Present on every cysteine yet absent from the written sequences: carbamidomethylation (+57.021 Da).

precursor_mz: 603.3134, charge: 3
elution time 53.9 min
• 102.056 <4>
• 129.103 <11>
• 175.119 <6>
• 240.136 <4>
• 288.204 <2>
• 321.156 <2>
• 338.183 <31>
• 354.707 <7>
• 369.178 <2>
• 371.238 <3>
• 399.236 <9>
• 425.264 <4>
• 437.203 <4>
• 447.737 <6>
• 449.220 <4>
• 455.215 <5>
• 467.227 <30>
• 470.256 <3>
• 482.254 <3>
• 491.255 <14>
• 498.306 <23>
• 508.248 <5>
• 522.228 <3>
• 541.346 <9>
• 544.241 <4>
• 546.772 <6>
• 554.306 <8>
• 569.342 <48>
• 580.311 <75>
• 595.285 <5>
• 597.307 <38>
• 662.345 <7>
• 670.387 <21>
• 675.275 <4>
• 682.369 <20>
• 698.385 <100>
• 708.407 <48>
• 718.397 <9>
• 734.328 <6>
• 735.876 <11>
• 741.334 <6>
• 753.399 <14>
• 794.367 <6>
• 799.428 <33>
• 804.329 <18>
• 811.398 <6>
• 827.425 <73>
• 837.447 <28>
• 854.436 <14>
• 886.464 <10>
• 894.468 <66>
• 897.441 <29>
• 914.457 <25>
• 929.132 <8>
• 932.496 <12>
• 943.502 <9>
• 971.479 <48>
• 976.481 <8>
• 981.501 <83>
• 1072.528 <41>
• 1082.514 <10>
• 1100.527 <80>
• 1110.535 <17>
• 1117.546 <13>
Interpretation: RLEVAEESGEKIEYR (confidence 0.99)
Mods: none; Mass error: +4.0 ppm; Share of listed intensity explained: 83%; Bonds covered: 12 of 14; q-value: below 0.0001; Protein: rRNA 2'-O-methyltransferase fibrillarin (BN1205_095540, B6K8L1); Residues: 105-119; Residues whose order the peaks leave open: R1-E3
Peaks accounted for:
imm. E: 102.056
y(1): 175.119
y(2)-17: 321.156
y(2): 338.183
y(5)(2+): 354.707
a(3): 371.238
b(3): 399.236
y(7)(2+): 447.737
y(3)-18: 449.220
y(3): 467.227
y(8)-18(2+): 482.254
y(8)(2+): 491.255
b(4): 498.306
a(5): 541.346
y(9)-18(2+): 546.772
b(5): 569.342
y(4): 580.311
prec-18(3+): 597.307
b(12)-18(2+): 662.345
a(6): 670.387
b(6): 698.385
y(5): 708.407
b(13)(2+): 735.876
a(7): 799.428
b(7): 827.425
y(6): 837.447
a(8): 886.464
y(7): 894.468
b(8)-17: 897.441
b(8): 914.457
b(9): 971.479
y(8): 981.501
a(10): 1072.528
b(10)-18: 1082.514
b(10): 1100.527
y(9): 1110.535

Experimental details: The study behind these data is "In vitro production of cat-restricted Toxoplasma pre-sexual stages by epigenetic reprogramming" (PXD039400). Organisms in this study: Homo sapiens and Toxoplasma gondii RH. Experimental condition: strain: RH AP2XII-1 mAID / AP2XI-2 mAID; material: infected human foreskin fibroblast cells; genotype: AP2XII-1 and AP2XI-2 conditional double knockdown (auxin-inducible degron); treatment: indole-3-acetic acid (AP2 depletion); time: 48 h; medium: DMEM with 10% fetal bovine serum. Protein digestion was performed with trypsin. Spectra were acquired on Q Exactive HF.